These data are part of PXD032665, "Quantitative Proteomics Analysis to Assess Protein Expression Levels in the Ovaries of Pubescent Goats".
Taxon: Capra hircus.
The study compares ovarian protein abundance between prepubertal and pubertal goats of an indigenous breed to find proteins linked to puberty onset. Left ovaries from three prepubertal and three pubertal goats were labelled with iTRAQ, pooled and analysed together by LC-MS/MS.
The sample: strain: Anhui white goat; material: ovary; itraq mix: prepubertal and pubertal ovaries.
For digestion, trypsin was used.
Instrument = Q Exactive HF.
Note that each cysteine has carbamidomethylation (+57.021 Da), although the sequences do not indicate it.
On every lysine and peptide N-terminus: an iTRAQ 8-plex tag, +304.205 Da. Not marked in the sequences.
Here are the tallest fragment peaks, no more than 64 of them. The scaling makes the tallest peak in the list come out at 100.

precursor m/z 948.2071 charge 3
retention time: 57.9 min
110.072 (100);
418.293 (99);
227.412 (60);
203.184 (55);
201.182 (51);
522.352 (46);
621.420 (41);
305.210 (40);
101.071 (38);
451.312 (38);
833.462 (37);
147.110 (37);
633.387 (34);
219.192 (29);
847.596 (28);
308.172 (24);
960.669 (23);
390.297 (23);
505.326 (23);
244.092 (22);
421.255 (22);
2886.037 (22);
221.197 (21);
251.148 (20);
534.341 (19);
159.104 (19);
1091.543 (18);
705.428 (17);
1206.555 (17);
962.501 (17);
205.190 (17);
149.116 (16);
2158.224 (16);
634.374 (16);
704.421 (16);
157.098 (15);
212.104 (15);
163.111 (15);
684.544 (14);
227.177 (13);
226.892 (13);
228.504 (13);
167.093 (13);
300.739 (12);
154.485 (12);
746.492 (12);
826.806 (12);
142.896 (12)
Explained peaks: [(110.072, "immonium H"), (418.293, "b1"), (522.352, "y2"), (621.420, "y3"), (305.210, "whole tag"), (101.071, "immonium Q"), (451.312, "y1"), (833.462, "b5"), (633.387, "b3"), (847.596, "y5"), (308.172, "internal LGH"), (960.669, "y6"), (390.297, "a1"), (505.326, "b2"), (244.092, "internal DQ"), (421.255, "internal LLGH"), (251.148, "internal HL"), (1091.543, "b7"), (962.501, "b6"), (704.421, "b4")]
Shortlist:
1. ISQAEEEDQQLLGHLLLVAK - 99%
Modified residues: only the fixed ones
Chemical formula: C112[13C]14H212N32[15N]2O39
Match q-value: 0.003
Protein's organism: Capra hircus